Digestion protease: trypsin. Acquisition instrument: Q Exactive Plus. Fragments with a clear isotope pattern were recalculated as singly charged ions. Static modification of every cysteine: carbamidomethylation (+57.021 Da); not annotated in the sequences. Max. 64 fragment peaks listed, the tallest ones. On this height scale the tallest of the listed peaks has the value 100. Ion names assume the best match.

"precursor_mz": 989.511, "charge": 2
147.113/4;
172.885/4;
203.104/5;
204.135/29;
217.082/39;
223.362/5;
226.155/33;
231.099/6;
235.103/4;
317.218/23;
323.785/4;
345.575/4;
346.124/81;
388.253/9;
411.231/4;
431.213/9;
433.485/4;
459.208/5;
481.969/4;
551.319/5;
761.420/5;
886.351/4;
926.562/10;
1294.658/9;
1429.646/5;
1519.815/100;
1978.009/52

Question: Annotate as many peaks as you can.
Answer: [(147.113, "y_1 +K"), (204.135, "y_2 +G"), (317.218, "y_3 +L"), (388.253, "y_4 +A"), (551.319, "y_5 +Y"), (1294.658, "y_13"), (1519.815, "y_15 +PK"), (217.082, "b_2 +SE"), (346.124, "b_3 +E"), (459.208, "b_4 +I"), (431.213, "a_4"), (1978.009, "parent"), (226.155, "internal PK"), (411.231, "internal PKNA")]

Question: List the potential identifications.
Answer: SEEIPKNASTADIAYALGK (confident)

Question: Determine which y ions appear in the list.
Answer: y1, y2, y3, y4, y5, y13 and y15.

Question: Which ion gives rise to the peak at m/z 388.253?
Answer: mz=388.253; ion=y_4; description=the last 4 residues (ALGK), charge 1+

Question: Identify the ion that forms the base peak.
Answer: m/z 1519.815 is assigned as y_15, that is, the last 15 residues (PKNASTADIAYALGK), charge 1+.

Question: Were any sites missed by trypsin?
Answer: Missed cleavages: 1; C-terminal to K6.